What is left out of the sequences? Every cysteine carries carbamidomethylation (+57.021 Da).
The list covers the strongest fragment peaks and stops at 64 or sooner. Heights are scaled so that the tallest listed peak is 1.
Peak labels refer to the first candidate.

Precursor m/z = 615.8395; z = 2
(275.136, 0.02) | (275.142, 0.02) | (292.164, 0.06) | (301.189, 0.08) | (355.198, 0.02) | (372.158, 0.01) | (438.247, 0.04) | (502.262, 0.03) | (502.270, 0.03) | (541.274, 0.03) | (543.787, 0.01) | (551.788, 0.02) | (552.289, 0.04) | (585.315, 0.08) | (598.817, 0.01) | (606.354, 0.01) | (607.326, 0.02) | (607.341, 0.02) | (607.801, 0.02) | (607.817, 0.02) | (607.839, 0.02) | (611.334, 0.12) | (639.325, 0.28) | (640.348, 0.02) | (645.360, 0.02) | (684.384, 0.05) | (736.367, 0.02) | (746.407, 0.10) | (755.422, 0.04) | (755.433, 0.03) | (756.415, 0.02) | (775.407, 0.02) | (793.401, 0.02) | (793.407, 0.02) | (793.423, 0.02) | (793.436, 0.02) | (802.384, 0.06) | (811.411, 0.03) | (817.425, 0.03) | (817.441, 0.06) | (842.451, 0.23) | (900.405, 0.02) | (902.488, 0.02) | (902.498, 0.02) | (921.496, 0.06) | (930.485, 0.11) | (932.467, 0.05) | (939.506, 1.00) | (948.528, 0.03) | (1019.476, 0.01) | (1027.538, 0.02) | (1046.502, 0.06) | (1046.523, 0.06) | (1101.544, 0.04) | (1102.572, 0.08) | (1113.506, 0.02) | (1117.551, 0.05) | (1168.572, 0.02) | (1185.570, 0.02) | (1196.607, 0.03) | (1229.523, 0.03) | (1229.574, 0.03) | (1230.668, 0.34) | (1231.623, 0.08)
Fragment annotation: y3 at 301.189; y4 at 438.247; y5 at 585.315; y6 at 684.384; y7 at 755.422; y8 at 842.451; y9 at 939.506; y10 at 1102.572; y10^2+ at 551.788; b2 at 292.164; b7 at 793.423; b8 at 930.485; b9 at 1027.538; y9-H2O at 921.496; b2-NH3 at 275.142; a8 at 902.488; p-NH3^2+ at 607.326; p at 1230.668; int PSAV at 355.198; int PSAVF at 502.270; int PSAVFH at 639.325
Leading candidate: KYPSAVFHPGK (confident)
Modified residues: none
Elemental formula: C59H87N15O14
Calculated mass: 1229.6557 Da
Matched intensity: 66%
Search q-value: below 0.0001
Source protein: Glutamate dehydrogenase (D1632_02655, A0A3M7LH66)
Neutral mass: 1229.664 Da
Residues the ladder does not order: G10-K11

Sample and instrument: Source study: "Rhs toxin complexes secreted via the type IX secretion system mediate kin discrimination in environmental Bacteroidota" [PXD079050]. Material from Chryseobacterium nematophagum was analysed. Recorded for this sample: material: culture supernatant (secreted proteins); genotype: wild type; time: overnight culture; extract: TCA precipitation. The peptides come from proteins digested with trypsin. Instrument for these spectra: timsTOF HT.